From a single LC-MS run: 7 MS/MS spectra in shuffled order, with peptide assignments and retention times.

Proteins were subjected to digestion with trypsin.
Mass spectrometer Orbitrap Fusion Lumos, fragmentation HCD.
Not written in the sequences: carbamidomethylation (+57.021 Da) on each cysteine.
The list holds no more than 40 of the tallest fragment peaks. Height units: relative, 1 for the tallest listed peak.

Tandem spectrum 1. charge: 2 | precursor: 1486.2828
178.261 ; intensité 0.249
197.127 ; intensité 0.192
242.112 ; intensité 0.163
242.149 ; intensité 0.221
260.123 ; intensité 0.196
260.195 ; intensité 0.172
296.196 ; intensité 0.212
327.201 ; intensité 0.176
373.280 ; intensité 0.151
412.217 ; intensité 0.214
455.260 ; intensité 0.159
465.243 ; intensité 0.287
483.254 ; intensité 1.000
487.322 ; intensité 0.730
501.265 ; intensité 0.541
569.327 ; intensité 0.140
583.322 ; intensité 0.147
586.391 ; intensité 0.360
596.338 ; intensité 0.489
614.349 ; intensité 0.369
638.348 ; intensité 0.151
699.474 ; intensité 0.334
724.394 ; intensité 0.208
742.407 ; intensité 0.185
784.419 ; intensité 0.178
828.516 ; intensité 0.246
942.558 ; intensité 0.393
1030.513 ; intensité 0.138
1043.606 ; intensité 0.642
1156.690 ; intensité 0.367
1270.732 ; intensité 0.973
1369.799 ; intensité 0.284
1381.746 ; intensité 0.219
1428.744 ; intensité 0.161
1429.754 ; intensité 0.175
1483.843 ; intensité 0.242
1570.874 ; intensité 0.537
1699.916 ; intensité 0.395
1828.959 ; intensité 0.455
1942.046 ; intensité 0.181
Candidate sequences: {"TGTLGAIQSNSLEESNVNLTNELVNLIK": 0.99}
Peak assignments:
mz,ion
260.195,y2 +IK
373.280,y3 +L
487.322,y4 +N
586.391,y5 +V
699.474,y6 +L
828.516,y7 +E
942.558,y8 +N
1043.606,y9 +T
1156.690,y10 +L
1270.732,y11 +N
1369.799,y12 +V
1483.843,y13 +N
1570.874,y14 +S
1699.916,y15 +E
1828.959,y16 +E
1942.046,y17 +L
260.123,b3 +TGT
501.265,b6 +LGA
614.349,b7 +I
742.407,b8 +Q
1030.513,b11 +SNS
242.112,b3-H2O
412.217,b5-H2O
483.254,b6-H2O
596.338,b7-H2O
724.394,b8-H2O
242.149,int IQ
327.201,int VNL
Retention time: 50.7 min

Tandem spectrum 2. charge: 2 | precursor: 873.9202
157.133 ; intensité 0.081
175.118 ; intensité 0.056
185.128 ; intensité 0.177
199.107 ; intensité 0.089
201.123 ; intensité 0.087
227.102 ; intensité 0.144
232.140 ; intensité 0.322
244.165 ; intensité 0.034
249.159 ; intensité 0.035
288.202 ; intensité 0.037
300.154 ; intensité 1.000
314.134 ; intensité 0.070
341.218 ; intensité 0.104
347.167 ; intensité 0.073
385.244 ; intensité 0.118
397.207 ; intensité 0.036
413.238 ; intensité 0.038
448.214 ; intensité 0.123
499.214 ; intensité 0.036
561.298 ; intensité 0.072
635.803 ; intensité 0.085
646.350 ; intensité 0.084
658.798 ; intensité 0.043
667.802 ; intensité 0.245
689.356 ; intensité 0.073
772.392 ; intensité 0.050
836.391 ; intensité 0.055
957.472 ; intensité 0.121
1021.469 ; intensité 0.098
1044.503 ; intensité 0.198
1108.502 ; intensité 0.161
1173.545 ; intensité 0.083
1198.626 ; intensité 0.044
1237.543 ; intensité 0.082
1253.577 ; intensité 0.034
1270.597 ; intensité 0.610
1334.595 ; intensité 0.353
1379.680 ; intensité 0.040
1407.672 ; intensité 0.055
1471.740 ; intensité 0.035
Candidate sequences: {"LADLPESGQM(ox)QLTDGR": 0.99}
Peak assignments:
mz,ion
175.118,y1 +R
232.140,y2 +G
347.167,y3 +D
448.214,y4 +T
561.298,y5 +L
689.356,y6 +Q
836.391,y7 +M(ox)
1021.469,y9 +GQ
1108.502,y10 +S
1237.543,y11 +E
1334.595,y12 +P
667.802,y12 2+
185.128,b2 +LA
300.154,b3 +D
413.238,b4 +L
772.392,y7-CH4SO
957.472,y9-CH4SO
1044.503,y10-CH4SO
1173.545,y11-CH4SO
1270.597,y12-CH4SO
635.803,y12-CH4SO 2+
658.798,y12-H2O 2+
157.133,a2
385.244,a4
199.107,int PE-CO
227.102,int PE
314.134,int PES
397.207,int ADLP
499.214,int PESGQ
Retention time: 27.0 min

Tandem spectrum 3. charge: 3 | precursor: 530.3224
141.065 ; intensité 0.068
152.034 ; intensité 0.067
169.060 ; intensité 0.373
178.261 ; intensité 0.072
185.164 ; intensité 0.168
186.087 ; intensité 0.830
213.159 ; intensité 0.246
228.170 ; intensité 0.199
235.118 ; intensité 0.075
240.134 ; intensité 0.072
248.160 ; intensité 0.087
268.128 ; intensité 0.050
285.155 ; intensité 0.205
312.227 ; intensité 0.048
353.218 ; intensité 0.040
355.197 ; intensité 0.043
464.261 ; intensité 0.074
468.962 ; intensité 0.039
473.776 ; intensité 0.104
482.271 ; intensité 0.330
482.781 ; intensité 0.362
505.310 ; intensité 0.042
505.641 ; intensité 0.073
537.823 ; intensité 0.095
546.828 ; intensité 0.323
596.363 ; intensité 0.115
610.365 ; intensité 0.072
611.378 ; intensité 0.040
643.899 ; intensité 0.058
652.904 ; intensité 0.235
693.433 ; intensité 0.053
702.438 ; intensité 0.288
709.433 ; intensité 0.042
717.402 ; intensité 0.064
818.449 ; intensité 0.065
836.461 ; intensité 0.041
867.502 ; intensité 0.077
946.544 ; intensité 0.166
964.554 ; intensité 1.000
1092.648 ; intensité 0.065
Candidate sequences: {"GQVLVKPGTVKPHTK": 0.99}
Peak assignments:
mz,ion
248.160,y2 +TK
482.271,y4 +PH
610.365,y5 +K
709.433,y6 +V
867.502,y8 +GT
964.554,y9 +P
482.781,y9 2+
1092.648,y10 +K
546.828,y10 2+
596.363,y11 2+ +V
652.904,y12 2+ +L
702.438,y13 2+ +V
186.087,b2 +GQ
285.155,b3 +V
464.261,y4-H2O
946.544,y9-H2O
473.776,y9-H2O 2+
537.823,y10-H2O 2+
643.899,y12-H2O 2+
693.433,y13-H2O 2+
169.060,b2-NH3
268.128,b3-NH3
353.218,b7-NH3 2+
185.164,int VL-CO
213.159,int VL
228.170,int VK
235.118,int PH
312.227,int VLV
355.197,int PGTV
Retention time: 16.3 min

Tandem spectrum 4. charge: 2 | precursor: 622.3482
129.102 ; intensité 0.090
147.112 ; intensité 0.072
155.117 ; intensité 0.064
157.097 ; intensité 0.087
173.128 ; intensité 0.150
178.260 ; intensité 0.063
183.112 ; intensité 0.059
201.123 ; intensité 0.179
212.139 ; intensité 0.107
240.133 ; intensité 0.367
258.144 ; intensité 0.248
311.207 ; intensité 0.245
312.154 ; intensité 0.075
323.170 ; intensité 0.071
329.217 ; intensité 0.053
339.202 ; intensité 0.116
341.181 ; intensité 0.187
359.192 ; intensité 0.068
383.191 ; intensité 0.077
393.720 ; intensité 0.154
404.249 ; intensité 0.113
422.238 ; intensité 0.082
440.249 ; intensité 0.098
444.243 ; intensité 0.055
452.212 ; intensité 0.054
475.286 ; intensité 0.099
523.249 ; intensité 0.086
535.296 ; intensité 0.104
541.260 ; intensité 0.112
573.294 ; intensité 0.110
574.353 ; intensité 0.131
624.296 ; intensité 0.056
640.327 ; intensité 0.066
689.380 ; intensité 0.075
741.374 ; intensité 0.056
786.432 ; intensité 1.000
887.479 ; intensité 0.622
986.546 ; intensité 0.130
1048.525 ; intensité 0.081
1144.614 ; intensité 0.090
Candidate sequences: {"VGTVTPDVASAVK": 0.99}
Peak assignments:
mz,ion
147.112,y1 +K
404.249,y4 +SAV
475.286,y5 +A
574.353,y6 +V
689.380,y7 +D
786.432,y8 +P
393.720,y8 2+
887.479,y9 +T
444.243,y9 2+
986.546,y10 +V
1144.614,y12 +GT
157.097,b2 +VG
258.144,b3 +T
535.296,y11-H2O 2+
240.133,b3-H2O
339.202,b4-H2O
440.249,b5-H2O
129.102,a2
173.128,int TV-CO
183.112,int TV-H2O
201.123,int TV
312.154,int PDV
359.192,int GTVT
383.191,int PDVA
541.260,int PDVASA
Retention time: 26.3 min

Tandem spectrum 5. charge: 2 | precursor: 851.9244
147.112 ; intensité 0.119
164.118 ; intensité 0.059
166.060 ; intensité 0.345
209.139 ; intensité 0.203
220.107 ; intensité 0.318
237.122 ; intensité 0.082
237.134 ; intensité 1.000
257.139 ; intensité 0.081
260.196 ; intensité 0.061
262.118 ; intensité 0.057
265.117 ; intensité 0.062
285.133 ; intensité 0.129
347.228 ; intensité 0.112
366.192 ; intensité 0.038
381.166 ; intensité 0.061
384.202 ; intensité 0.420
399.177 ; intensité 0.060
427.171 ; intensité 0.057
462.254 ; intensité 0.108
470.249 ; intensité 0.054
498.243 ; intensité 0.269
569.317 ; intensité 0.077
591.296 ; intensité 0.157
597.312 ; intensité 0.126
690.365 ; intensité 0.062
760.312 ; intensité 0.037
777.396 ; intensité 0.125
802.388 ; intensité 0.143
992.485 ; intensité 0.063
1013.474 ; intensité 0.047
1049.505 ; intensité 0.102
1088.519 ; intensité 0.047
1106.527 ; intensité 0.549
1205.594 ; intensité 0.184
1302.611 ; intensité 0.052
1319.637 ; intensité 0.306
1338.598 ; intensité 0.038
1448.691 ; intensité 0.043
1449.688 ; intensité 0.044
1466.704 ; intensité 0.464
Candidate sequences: {"VHFNVGGSQSVEDSLK": 0.99}
Peak assignments:
mz,ion
147.112,y1 +K
260.196,y2 +L
347.228,y3 +S
462.254,y4 +D
591.296,y5 +E
690.365,y6 +V
777.396,y7 +S
992.485,y9 +SQ
1049.505,y10 +G
1106.527,y11 +G
1205.594,y12 +V
1319.637,y13 +N
1466.704,y14 +F
802.388,y15 2+ +H
237.134,b2 +VH
384.202,b3 +F
498.243,b4 +N
597.312,b5 +V
1013.474,b10
1088.519,y11-H2O
1302.611,y13-NH3
1448.691,y14-H2O
1449.688,y14-NH3
366.192,b3-H2O
1338.598,b13-H2O
209.139,a2
470.249,a4
569.317,a5
257.139,int HF-CO
262.118,int FN
285.133,int HF
399.177,int HFN
Retention time: 27.3 min

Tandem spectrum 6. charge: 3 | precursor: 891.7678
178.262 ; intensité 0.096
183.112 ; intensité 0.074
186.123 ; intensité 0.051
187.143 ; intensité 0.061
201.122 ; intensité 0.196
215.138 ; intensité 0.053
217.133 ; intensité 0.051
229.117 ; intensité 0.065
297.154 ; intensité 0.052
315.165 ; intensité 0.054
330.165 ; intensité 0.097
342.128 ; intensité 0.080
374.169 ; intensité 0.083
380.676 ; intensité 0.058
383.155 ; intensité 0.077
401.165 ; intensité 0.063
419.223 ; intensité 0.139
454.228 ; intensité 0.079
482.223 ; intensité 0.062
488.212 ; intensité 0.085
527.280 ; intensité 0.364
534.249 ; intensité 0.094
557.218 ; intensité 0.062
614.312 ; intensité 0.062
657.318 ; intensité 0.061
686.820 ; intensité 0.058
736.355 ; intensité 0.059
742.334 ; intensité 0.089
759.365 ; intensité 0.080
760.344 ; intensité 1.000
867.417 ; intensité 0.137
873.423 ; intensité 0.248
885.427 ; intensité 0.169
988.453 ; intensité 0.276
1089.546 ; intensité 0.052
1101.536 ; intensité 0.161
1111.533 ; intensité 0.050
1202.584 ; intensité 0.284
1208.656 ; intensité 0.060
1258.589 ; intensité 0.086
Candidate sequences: {"EVDGVKQEPFENVTIDIPEDSQGK": 0.99}
Peak assignments:
mz,ion
419.223,y4
534.249,y5 +D
760.344,y7 +PE
380.676,y7 2+
873.423,y8 +I
988.453,y9 +D
1101.536,y10 +I
1202.584,y11 +T
229.117,b2 +EV
401.165,b4 +DG
885.427,b8
1258.589,b11 +PFE
686.820,b12 2+ +N
736.355,b13 2+ +V
186.123,y2-H2O
315.165,y3-NH3
742.334,y7-H2O
383.155,b4-H2O
482.223,b5-H2O
867.417,b8-H2O
1111.533,b10-H2O
201.122,a2
187.143,int TI-CO
215.138,int TI
330.165,int TID
342.128,int PED
374.169,int EPF
488.212,int PFEN
557.218,int PEDSQ
Retention time: 36.1 min

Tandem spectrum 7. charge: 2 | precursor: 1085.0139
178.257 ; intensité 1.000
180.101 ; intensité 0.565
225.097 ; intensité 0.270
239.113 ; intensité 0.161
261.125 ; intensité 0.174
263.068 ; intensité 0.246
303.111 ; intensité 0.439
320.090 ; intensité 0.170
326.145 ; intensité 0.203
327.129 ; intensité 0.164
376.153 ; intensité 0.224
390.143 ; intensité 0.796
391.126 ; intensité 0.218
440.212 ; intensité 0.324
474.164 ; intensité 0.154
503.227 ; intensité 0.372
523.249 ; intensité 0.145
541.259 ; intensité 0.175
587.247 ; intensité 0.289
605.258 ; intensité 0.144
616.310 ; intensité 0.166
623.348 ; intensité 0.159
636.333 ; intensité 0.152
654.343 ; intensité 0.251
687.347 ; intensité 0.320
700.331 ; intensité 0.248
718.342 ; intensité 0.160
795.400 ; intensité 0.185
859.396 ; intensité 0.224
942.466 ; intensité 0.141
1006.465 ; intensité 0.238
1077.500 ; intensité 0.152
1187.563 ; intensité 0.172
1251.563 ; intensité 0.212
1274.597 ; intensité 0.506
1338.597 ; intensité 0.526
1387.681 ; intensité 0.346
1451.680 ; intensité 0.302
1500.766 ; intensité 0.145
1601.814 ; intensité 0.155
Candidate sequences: {"LM(ox)DGATLLSSSAFGDALISHM(ox)": 0.99}
Peak assignments:
mz,ion
303.111,y2 +HM(ox)
390.143,y3 +S
503.227,y4 +I
616.310,y5 +L
687.347,y6 +A
859.396,y8 +GD
1006.465,y9 +F
1077.500,y10 +A
1251.563,y12 +SS
1338.597,y13 +S
1451.680,y14 +L
261.125,b2 +LM(ox)
376.153,b3 +D
605.258,b6 +GAT
718.342,b7 +L
239.113,y2-CH4SO
326.145,y3-CH4SO
623.348,y6-CH4SO
795.400,y8-CH4SO
942.466,y9-CH4SO
1187.563,y12-CH4SO
1274.597,y13-CH4SO
1387.681,y14-CH4SO
1500.766,y15-CH4SO
1601.814,y16-CH4SO
440.212,b5-CH4SO
541.259,b6-CH4SO
587.247,b6-H2O
654.343,b7-CH4SO
700.331,b7-H2O
225.097,int SH
263.068,int M(ox)D
320.090,int M(ox)DG
391.126,int M(ox)DGA
Retention time: 45.6 min